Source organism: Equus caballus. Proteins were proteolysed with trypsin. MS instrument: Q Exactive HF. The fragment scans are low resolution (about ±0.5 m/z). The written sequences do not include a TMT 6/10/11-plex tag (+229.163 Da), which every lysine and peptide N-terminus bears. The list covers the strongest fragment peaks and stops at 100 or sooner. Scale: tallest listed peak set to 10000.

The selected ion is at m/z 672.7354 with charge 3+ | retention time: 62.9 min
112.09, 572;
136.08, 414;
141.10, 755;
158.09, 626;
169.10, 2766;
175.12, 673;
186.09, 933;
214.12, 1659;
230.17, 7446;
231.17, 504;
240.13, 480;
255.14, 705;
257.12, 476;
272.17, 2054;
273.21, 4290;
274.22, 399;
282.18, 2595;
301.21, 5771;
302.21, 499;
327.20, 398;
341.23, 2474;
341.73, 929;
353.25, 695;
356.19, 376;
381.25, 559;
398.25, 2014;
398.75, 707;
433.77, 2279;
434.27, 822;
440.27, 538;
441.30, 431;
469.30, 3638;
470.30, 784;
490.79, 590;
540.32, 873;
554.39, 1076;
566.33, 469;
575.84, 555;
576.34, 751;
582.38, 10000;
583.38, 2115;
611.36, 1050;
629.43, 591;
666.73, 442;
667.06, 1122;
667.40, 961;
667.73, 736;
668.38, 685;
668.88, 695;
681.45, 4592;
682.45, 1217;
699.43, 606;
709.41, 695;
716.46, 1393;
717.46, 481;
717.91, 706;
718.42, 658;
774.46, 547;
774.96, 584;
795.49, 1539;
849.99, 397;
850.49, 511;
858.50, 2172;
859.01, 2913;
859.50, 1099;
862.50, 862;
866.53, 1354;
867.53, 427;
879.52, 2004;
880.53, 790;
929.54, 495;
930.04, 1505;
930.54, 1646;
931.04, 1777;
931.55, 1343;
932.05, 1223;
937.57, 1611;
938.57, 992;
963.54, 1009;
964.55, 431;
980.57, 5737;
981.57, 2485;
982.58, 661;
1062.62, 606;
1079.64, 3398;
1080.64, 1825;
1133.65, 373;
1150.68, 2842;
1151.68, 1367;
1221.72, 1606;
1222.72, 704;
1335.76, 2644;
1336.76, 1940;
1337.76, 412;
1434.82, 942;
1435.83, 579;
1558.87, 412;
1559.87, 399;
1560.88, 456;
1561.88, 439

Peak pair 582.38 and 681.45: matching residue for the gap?
Spacing 99.07 -> valine (V), residue mass 99.07.

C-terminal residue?
The residue is arginine (R).

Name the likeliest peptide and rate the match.
1. TNHVIRRLELSVPPR - confident

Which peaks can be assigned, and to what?
- y1-NH3, 158.09
- y1, 175.12
- y2-NH3, 255.14
- y2, 272.17
- b4++, 341.23
- b3, 582.38
- b3 M+1, 583.38
- parent-H2O+++, 667.06
- b4, 681.45
- b4 M+1, 682.45
- y12++, 717.91
- b11++, 774.96
- y11, 1335.76
- y11 M+1, 1336.76
- y12, 1434.82
- y12 M+1, 1435.83

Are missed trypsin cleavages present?
Yes, 2; the enzyme did not cut after R6 and R7.

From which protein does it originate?
Ras-related protein Rab-18 (RAB18, A0A3Q2KIZ6), residues 85 to 99.